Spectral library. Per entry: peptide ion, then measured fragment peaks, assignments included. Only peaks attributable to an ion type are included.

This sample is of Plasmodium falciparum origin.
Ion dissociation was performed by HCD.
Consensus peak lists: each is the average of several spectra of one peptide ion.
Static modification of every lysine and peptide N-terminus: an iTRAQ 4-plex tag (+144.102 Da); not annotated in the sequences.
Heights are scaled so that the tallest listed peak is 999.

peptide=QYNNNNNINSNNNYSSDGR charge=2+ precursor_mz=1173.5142
145.109	464	cleaved tag
175.119	183	y1
228.135	60	int. NI
229.094	236	int. NN
232.141	999	y2
245.173	132	a1
273.169	549	b1
434.200	115	y4
436.233	90	b2
521.232	240	y5
550.276	252	b3
664.320	202	b4
684.298	73	y6
912.380	104	y8
1006.451	205	b7
1113.455	240	y10
1227.504	268	y11
1228.491	169	y11 isotope
Confidence in the match: confident

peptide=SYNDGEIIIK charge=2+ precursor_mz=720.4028
136.076	139	imm. Y
145.109	321	cleaved tag
204.146	118	a1
230.078	39	int. ND
232.141	212	b1
291.215	999	y1
300.156	69	int. GEI
302.098	41	int. DGE
367.211	39	a2
395.205	63	b2
404.299	694	y2
413.240	42	int. GEII
415.183	39	int. DGEI
416.142	62	int. NDGE
481.254	44	a3
509.248	181	b3
517.384	347	y3
624.276	547	b4
630.468	170	y4
681.297	89	b5
711.401	89	precursor-H2O++
711.894	114	precursor-NH3++
782.344	69	a6
810.340	478	b6
816.532	322	y6
923.424	273	b7
931.560	77	y7
1036.508	113	b8
1045.603	70	y8
1149.590	42	b9
1208.667	78	y9
Confidence in the match: confident

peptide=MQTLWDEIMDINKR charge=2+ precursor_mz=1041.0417
145.109	158	cleaved tag
248.154	40	a1
276.150	94	b1
387.247	26	int. NK
404.208	150	b2
447.316	85	y2
477.261	82	a3
487.245	999	b3-H2O
505.256	192	b3
544.333	91	y3-NH3
561.358	153	y3
590.345	178	a4
600.329	361	b4-H2O
618.340	255	b4
657.416	85	y4-NH3
674.442	756	y4
772.445	37	y5-NH3
776.424	32	a5
789.469	101	y5
804.417	37	b5
919.445	132	b6
1033.597	60	y7
1048.489	38	b7
1162.634	47	y8
Confidence in the match: confident